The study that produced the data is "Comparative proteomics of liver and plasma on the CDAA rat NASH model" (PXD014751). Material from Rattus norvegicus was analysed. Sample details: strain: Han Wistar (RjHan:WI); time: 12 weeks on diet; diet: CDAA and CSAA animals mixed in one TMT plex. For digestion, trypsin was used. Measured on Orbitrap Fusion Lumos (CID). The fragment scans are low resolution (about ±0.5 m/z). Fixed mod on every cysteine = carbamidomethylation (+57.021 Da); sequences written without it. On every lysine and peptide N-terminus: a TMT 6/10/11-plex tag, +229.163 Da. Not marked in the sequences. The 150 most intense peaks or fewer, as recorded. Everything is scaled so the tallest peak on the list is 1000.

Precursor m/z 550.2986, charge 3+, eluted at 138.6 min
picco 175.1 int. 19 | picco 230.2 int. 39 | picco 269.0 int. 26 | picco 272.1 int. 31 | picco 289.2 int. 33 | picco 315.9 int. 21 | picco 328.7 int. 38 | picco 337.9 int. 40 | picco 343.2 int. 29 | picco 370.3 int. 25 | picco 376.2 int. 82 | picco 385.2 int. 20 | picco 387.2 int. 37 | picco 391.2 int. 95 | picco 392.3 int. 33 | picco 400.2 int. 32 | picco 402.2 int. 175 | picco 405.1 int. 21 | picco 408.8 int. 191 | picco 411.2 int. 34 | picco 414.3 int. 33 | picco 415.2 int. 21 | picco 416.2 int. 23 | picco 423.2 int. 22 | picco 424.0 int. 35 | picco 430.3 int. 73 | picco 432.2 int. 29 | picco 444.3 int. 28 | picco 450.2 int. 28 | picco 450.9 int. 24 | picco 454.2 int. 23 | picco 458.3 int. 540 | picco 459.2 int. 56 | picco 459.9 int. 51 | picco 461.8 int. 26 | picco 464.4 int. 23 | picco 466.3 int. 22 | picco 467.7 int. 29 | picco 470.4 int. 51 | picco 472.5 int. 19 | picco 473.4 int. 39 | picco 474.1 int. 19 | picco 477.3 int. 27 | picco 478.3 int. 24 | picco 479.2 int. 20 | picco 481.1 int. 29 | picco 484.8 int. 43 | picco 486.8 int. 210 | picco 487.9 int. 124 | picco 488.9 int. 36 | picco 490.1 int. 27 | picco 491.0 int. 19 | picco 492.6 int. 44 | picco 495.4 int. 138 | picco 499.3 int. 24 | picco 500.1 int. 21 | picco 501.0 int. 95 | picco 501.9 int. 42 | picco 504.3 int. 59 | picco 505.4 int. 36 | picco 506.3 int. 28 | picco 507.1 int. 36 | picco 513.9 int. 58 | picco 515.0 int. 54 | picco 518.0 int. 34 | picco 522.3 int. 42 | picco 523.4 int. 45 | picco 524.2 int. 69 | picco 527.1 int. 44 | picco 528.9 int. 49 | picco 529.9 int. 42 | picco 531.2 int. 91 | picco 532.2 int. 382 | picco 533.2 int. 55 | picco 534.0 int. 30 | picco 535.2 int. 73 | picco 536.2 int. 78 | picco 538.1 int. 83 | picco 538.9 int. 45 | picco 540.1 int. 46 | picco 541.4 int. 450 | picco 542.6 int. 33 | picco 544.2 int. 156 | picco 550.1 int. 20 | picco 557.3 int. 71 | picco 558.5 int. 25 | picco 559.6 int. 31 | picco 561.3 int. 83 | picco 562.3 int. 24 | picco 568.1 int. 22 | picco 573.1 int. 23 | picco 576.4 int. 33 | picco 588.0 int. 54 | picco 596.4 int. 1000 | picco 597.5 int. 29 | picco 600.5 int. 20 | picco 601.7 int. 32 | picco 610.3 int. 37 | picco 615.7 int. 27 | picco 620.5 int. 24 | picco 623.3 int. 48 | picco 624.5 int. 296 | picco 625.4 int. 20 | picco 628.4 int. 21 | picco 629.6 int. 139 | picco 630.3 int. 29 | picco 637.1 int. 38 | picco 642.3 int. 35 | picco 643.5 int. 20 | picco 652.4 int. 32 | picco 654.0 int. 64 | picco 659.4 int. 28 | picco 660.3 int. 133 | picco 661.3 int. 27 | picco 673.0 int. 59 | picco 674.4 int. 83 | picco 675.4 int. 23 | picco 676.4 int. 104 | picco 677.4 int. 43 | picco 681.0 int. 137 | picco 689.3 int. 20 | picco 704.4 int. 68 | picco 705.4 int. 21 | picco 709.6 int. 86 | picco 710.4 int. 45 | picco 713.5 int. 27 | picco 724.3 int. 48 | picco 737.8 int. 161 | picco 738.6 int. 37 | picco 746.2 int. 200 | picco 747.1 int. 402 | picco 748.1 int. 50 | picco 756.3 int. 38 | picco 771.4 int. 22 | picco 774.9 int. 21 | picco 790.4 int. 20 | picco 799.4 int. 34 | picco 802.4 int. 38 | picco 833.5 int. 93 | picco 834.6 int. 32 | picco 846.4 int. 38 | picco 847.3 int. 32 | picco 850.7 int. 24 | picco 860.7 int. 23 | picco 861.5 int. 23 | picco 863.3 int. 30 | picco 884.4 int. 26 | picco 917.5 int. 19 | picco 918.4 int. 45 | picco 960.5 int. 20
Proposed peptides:
- IDVFEREEIGGR (almost certain)
Elemental formula: C69[13C]4H118N19[15N]O23; Mass error: -2.6 ppm; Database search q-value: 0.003; From protein: Prenylcysteine oxidase 1 (Pcyox1, Q99ML5); Residues: 63-74; Organism: Rattus norvegicus; Measured neutral mass: 1647.874 Da
Fragment matches: 175.1 y1 | 289.2 y3 | 343.2 b1 | 402.2 y4 | 408.8 y7(2+) | 458.3 b2 | 459.2 b2+i | 495.4 b6(2+) | 531.2 y5 | 557.3 b3 | 558.5 b3+i | 596.4 y10(2+) | 624.5 b8(2+) | 660.3 y6 | 661.3 y6+i | 676.4 a4 | 681.0 b9(2+) | 704.4 b4 | 705.4 b4+i | 709.6 b10(2+) | 737.8 b11(2+) | 833.5 b5 | 834.6 b5+i